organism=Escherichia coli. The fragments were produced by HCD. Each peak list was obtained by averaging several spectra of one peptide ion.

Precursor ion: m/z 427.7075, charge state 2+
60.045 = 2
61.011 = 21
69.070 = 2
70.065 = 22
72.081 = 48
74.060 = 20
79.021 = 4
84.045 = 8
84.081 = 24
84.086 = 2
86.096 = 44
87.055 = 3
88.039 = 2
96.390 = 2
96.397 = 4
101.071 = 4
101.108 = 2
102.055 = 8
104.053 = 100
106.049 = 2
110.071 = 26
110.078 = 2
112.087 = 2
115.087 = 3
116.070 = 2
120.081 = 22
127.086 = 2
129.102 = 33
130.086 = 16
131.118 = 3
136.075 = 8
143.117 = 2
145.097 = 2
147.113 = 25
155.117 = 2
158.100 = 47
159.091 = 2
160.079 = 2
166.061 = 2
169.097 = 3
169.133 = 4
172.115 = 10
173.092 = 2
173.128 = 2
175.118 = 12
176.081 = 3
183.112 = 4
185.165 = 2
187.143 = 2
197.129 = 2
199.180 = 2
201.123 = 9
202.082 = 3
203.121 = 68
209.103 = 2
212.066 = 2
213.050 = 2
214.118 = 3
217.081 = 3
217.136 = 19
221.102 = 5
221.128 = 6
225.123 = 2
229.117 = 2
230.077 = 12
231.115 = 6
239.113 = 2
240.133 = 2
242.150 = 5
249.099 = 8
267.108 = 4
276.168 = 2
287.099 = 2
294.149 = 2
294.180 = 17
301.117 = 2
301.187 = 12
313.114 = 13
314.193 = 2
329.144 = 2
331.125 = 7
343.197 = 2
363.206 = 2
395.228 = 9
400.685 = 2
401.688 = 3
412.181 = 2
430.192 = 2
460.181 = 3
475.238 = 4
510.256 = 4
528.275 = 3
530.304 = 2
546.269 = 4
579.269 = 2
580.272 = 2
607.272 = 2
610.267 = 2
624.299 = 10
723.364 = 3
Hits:
* MVNDTFK, probability 99%
Modified residues: none
Formula: C37H59N9O12S
Share of listed intensity explained: 51%
Backbone bonds with an ion: 6 of 6
Fragment annotation:
147.113,y1+
294.180,y2+
395.228,y3+
510.256,y4+
624.299,y5+
723.364,y6+
231.115,b2+
460.181,b4+
129.102,y1-H2O+
130.086,y1-NH3+
276.168,y2-H2O+
607.272,y5-NH3+
203.121,a2+
313.114,int. NDT-H2O
329.144,int. VND
331.125,int. NDT
430.192,int. VNDT
72.081,imm. V
74.060,imm. T
84.081,imm. K-NH3
87.055,imm. N
88.039,imm. D
101.108,imm. K
104.053,imm. M
120.081,imm. F